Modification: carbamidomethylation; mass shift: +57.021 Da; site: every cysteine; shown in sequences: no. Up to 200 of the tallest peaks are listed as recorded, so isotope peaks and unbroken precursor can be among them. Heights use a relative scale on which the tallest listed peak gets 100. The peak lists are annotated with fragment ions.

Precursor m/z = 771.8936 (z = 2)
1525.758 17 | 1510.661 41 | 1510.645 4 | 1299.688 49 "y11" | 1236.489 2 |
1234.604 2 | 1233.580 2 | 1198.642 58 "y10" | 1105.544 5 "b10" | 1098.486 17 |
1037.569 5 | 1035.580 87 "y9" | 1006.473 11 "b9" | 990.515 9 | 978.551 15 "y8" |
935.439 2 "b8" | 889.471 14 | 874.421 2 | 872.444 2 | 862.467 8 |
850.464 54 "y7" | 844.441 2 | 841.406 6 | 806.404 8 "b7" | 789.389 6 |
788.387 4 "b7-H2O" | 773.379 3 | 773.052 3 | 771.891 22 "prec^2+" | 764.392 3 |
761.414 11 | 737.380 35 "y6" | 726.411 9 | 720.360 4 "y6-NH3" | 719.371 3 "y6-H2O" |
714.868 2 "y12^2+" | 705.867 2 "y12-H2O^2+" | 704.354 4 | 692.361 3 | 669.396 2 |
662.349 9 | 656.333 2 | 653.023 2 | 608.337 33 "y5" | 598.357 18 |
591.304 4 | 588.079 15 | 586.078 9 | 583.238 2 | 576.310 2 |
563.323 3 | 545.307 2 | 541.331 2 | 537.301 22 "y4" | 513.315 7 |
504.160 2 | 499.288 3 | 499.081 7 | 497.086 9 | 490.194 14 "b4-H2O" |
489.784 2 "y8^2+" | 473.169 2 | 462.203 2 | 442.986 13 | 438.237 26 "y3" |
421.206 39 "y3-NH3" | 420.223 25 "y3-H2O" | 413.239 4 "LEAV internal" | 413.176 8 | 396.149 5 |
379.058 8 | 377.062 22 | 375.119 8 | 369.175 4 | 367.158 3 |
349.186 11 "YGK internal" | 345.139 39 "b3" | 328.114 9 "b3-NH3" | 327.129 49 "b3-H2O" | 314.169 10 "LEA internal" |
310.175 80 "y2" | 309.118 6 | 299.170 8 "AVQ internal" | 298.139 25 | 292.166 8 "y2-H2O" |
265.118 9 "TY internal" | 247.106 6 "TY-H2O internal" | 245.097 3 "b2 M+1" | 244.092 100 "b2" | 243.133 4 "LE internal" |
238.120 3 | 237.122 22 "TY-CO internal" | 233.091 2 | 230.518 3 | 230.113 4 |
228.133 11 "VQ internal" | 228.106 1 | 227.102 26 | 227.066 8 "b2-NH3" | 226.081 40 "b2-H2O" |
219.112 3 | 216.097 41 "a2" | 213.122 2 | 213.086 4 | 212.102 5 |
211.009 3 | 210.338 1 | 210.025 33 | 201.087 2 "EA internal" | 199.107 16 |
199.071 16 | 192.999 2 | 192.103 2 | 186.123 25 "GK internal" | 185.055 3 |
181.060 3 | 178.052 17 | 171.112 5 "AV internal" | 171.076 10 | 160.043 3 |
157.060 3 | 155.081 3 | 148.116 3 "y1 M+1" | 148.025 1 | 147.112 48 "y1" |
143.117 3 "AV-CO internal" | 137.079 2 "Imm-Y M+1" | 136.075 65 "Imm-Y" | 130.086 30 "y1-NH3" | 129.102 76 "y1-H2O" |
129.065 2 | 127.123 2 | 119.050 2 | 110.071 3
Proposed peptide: NETYGKLEAVQYK
Confidence in the match: 99%
Modified residues: none
Formula: C69H107N17O23
Calculated mass: 1541.7726 Da
Mass error: +0.0 ppm
Explained intensity: 69%
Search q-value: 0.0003
Species: Homo sapiens
Specificity: one end was not made by the enzyme

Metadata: The sample was prepared from Homo sapiens. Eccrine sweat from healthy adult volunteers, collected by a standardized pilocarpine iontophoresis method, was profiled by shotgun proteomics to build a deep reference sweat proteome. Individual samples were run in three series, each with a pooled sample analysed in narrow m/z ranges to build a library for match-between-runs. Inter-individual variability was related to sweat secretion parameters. Sample details: material: eccrine sweat; clinical group: healthy. Digestion protease: trypsin. Which instrument? Q Exactive Plus. Note that fragments of known charge are reported as if singly charged.